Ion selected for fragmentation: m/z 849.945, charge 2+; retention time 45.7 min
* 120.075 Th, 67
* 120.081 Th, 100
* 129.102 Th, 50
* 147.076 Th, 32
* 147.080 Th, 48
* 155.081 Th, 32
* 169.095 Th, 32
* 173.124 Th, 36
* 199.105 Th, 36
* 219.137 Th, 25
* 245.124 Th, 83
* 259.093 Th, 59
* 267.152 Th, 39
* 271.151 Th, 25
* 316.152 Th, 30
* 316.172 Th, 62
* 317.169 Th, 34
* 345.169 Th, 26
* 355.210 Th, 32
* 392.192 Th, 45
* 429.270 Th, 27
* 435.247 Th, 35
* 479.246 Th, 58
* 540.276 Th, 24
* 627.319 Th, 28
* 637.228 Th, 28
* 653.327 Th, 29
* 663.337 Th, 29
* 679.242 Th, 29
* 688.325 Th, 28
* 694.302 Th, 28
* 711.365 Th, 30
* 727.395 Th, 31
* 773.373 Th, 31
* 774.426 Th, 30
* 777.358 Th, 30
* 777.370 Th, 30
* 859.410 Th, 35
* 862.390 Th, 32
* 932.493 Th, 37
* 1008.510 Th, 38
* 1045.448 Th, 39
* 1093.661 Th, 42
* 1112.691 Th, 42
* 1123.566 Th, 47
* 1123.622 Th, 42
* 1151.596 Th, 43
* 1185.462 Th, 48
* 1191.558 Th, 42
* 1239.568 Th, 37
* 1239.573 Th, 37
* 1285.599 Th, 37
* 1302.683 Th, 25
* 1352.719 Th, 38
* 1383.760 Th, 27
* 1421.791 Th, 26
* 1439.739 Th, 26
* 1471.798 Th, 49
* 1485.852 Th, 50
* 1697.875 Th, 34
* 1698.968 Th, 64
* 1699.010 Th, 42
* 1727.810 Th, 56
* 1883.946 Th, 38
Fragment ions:
| m/z | ion |
|---|---|
| 147.076 | y1 +Q |
| 774.426 | y7 |
| 1123.566 | y10 +SDF |
| 1383.760 | y12 +FL |
| 169.095 | b2 +AP |
| 316.172 | b3 +F |
| 663.337 | b6 +FLS |
| 1239.573 | b11 |
| 1352.719 | b12 +L |
| 1439.739 | b13 +S |
| 711.365 | b13-H2O^2 |
| 120.081 | F immonium |
Ranking:
1. APFFLSDFKDALSLQ 99%
Modifications: none; Source protein: Sodium bicarbonate cotransporter 3 (SLC4A7, Q9Y6M7); Protein positions: 593-607; Taxon: Homo sapiens; Order not shown by the fragments: A1-P2, F4-L5, D7-F8, K9-A11

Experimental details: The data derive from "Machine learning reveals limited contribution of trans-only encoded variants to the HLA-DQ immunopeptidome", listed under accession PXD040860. The biological source of the sample is Homo sapiens. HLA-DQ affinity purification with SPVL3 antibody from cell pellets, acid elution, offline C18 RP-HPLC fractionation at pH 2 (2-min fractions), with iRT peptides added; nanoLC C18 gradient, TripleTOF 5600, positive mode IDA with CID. Conditions of this sample: run type: fraction series; strain: IHW09013; material: HLA-homozygous B lymphoblastoid cells; medium: RPMI with 15% fetal bovine serum and sodium pyruvate; extract: HLA-DQ-bound peptides (SPVL3 antibody affinity eluate); fraction: RP-HPLC fraction 27. The peptides were analyzed without enzymatic digestion. The spectra were recorded on TripleTOF 5600.